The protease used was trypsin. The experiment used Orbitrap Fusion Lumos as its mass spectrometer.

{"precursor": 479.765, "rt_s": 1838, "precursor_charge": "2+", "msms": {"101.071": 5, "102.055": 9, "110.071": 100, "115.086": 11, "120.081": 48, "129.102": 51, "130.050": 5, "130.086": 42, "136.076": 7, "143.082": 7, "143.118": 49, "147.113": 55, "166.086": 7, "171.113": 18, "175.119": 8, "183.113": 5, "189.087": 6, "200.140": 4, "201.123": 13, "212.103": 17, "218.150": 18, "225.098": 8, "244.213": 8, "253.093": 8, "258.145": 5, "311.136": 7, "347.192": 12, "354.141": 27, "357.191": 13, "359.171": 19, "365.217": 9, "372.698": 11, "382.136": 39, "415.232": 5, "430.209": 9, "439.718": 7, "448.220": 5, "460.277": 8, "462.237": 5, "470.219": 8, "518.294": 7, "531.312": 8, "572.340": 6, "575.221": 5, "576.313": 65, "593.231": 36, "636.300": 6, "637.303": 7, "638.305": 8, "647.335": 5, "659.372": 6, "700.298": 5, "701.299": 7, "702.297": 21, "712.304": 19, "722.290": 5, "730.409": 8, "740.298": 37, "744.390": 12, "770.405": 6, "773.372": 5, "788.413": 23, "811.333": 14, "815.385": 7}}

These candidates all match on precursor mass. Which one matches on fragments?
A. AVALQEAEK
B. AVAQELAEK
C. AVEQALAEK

Candidate C.

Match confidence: secure, 98%
Peak assignments:
101.071 imm. Q
102.055 imm. E
129.102 y_1-H2O
130.086 y_1-NH3
143.118 a_2
147.113 y_1
171.113 b_2
258.145 y_2-H2O
347.192 y_3
460.277 y_4
531.312 y_5
659.372 y_6
770.405 y_7-H2O
788.413 y_7